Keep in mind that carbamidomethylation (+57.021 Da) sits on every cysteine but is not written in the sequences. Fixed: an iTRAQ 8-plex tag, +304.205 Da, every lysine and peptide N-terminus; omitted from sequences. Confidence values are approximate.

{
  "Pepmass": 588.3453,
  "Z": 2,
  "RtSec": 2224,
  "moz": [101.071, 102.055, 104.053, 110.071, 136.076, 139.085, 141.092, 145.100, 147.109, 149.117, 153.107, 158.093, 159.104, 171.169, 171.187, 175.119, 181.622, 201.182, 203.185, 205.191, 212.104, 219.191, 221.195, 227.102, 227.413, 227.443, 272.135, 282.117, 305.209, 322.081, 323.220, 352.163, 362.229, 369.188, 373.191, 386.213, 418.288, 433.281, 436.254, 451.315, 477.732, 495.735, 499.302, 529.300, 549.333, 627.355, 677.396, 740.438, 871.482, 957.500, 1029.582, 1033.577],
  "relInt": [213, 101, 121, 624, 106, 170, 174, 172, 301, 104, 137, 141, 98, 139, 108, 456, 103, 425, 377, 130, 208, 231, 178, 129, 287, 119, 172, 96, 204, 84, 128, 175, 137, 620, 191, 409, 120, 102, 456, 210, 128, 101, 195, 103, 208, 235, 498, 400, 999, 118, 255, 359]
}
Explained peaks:
mz,ion
101.071,Q immonium
104.053,M immonium
158.093,y(1)-NH3
175.119,y(1)
272.135,y(2)-NH3
369.188,y(3)-NH3
386.213,y(3)
436.254,b(1)
499.302,y(4)
549.333,b(2)
627.355,y(5)
677.396,b(3)
740.438,y(6)
Potential peptides:
  MLQIPNR (95%)
PTMs: only the fixed ones; Elemental formula: C44[13C]7H90N15[15N]O13S; Theoretical neutral mass: 1174.6799 Da; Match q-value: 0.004; Observed mass: 1174.676 Da; Order not shown by the fragments: P5-N6

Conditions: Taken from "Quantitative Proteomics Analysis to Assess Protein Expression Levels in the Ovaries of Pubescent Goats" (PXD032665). Organism: Capra hircus. Sample conditions: strain: Anhui white goat; material: ovary; itraq mix: prepubertal and pubertal ovaries. Enzymatic digestion was performed using trypsin. Source instrument: Q Exactive HF.